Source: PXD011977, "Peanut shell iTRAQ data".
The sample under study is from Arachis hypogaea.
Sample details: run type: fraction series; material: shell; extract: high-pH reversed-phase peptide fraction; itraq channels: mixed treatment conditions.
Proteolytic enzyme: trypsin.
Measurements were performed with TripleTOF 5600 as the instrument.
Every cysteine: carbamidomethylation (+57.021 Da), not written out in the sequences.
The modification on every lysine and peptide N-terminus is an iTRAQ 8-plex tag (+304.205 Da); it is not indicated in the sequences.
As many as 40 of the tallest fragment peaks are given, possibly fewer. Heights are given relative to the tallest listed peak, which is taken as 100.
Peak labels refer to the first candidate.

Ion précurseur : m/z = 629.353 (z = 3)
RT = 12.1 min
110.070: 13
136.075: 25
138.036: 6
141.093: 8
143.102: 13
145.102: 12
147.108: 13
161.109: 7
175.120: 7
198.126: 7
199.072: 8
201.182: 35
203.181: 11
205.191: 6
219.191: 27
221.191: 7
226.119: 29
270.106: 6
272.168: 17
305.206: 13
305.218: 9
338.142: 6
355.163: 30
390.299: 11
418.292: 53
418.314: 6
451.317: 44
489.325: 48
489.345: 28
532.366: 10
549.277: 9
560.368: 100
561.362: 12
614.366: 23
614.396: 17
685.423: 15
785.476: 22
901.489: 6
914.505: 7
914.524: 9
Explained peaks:
ion	m/z
imm. Y	136.075
internal PQ	226.119
a1	390.299
b1	418.292
y1	451.317
b2	489.325
a3	532.366
b3	560.368
y3	685.423
b5	785.476
y5	901.489
b6	914.524
Likeliest peptide: IAAPQEADTAYK
How sure: 99%
PTMs: only the fixed ones
Bond coverage: 8 of 11
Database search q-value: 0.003